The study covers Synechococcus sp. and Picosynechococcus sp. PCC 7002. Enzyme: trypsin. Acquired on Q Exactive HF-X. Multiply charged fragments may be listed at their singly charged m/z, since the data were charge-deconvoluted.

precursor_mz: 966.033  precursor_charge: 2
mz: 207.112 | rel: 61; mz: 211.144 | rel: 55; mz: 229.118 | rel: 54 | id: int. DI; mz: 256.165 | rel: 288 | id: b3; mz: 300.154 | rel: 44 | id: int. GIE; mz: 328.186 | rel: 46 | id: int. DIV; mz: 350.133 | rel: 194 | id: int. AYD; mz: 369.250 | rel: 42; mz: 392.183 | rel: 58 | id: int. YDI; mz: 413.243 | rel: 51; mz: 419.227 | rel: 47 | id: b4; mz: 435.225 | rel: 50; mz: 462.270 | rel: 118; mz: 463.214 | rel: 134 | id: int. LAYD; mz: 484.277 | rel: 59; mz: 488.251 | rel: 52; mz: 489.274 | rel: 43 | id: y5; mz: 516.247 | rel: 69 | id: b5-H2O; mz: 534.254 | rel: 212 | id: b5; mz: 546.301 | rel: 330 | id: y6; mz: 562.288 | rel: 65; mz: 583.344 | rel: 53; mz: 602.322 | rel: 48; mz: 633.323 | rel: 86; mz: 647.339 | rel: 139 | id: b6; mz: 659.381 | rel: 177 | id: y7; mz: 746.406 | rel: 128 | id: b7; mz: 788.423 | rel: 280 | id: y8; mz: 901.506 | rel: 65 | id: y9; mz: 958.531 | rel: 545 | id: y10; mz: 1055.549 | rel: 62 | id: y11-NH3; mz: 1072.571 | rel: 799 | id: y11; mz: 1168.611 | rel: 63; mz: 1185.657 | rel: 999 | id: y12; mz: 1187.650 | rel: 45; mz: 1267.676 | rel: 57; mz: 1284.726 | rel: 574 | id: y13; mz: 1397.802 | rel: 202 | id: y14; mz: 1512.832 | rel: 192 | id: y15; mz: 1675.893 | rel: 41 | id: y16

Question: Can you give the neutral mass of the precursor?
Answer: The m/z less the proton mass (1.00728), all multiplied by 2, is 1930.051 Da.

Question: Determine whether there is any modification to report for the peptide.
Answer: The answer is no.

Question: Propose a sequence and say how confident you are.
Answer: ALAYDIVLNGIEIGGGSLR, probability 0.99

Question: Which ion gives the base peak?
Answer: What appears at m/z 1185.657 is y12, namely the last 12 residues (LNGIEIGGGSLR), charge 1+.

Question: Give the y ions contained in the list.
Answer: y5, y6, y7, y8, y9, y10, y11, y12, y13, y14, y15 and y16.

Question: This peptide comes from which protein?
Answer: Aspartate--tRNA(Asp/Asn) ligase (aspS, B1XNY9, Picosynechococcus sp.), residues 478 to 496.

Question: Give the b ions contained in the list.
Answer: b3, b4, b5, b6 and b7.